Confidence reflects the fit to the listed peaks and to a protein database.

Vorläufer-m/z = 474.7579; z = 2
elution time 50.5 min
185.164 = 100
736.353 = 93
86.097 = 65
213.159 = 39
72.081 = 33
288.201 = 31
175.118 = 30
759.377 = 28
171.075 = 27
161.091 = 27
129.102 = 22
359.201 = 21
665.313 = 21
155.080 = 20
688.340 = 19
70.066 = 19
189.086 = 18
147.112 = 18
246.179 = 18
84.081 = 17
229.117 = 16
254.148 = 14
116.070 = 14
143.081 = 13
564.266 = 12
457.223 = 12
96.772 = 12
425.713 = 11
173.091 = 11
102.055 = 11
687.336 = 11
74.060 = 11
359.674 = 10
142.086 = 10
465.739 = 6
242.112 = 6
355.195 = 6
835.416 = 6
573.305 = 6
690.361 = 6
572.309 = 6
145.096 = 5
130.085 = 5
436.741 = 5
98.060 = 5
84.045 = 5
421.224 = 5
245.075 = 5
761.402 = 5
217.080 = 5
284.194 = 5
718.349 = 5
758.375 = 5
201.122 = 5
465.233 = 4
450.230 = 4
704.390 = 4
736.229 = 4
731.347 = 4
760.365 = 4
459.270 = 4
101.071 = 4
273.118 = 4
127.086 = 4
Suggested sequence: IVATNSTSR
Probability: 50%
Could also be: LVATNSTSR, probability 50%
Marked peaks (first sequence): 72.08 is imm V, 74.06 is imm T, 86.10 is imm L/I, 145.10 is internal AT-CO, 155.08 is internal AT-H2O, 161.09 is internal ST-CO, 171.08 is internal ST-H2O, 173.09 is internal AT, 175.12 is y1, 185.16 is a2, 189.09 is internal ST, 213.16 is b2, 284.19 is b3, 359.67 is y7-H2O++, 450.23 is y4, 564.27 is y5, 665.31 is y6, 718.35 is y7-H2O, 736.35 is y7, 835.42 is y8

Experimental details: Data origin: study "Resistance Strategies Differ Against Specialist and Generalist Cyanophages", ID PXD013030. The study examines how naturally resistant marine Synechococcus cyanobacteria resist infection by specialist and generalist cyanophages, and whether resistance acts outside the cell (blocking entry) or inside it (arrest during infection). Proteomics was run on cyanobacterial cultures infected with cyanophages, plus an uninfected culture. The sample: organism: Synechococcus; treatment: cyanophage infection. Digestion enzyme: trypsin. Spectra from Q Exactive, fragmentation method HCD.